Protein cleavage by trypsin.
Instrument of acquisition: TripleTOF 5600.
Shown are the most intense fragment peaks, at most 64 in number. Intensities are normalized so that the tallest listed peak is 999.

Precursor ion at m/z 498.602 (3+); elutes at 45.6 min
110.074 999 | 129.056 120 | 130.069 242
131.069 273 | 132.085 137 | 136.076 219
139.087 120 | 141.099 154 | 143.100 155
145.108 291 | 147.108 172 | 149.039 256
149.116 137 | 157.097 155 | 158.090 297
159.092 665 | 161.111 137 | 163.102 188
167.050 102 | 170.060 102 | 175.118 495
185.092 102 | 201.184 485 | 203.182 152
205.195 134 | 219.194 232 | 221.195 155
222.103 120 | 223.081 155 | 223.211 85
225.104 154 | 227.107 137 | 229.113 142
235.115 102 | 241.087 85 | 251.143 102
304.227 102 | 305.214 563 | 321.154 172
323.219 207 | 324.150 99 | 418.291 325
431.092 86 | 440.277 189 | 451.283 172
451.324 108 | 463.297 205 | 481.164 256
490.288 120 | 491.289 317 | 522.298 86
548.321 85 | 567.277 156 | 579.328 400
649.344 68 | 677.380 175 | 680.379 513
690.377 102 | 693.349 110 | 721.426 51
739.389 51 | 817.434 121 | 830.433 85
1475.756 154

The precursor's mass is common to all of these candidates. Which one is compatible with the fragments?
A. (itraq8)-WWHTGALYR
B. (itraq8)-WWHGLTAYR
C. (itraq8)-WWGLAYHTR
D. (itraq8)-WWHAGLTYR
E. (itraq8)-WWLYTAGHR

Answer: A ((itraq8)-WWHTGALYR). In terms of matched b and y ions, the counts are 7 for A, 5 for B, 4 for C, 5 for D and 4 for E.

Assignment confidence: 0.99
Fragment assignments: 110.074: immonium H, 136.076: immonium Y, 158.090: y1-NH3, 159.092: immonium W, 175.118: y1, 305.214: cleaved tag, 321.154: y2-NH3, 463.297: a1, 491.289: b1, 522.298: y4, 579.328: y5, 677.380: b2, 680.379: y6, 817.434: y7